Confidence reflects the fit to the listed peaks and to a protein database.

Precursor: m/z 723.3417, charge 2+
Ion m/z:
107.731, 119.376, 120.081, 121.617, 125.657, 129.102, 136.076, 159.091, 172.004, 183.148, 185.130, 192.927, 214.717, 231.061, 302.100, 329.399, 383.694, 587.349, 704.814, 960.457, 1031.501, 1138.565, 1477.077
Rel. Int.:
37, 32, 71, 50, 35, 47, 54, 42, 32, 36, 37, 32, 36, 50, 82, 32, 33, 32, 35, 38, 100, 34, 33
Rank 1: DDAIAEEDAEVLR
Est. probability: 90%
Chemical formula: C59H96N16O26; Monoisotopic mass: 1444.6682 Da; Precursor mass error: +0.5 ppm; Matched intensity: 30%; Bonds covered: 5 of 12; Protein: Sulfite reductase [NADPH] subunit beta (ASPBRDRAFT_78793, A0A1L9U588); Protein positions: 171-183; Protein's organism: Aspergillus brasiliensis
Peaks accounted for: [(1031.501, "y9"), (302.100, "b3"), (231.061, "b2"), (960.457, "y8"), (587.349, "y5")]

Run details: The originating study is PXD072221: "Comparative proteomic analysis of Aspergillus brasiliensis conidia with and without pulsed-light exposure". organism=Aspergillus brasiliensis CBS 101740. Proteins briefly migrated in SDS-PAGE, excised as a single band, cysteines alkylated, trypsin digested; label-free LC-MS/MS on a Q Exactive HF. Sample details: strain: CBS 101740; material: conidia; treatment: pulsed light; dose: 1.24 J/cm2. Peptides were generated by digestion with trypsin. Instrument of acquisition: Q Exactive HF.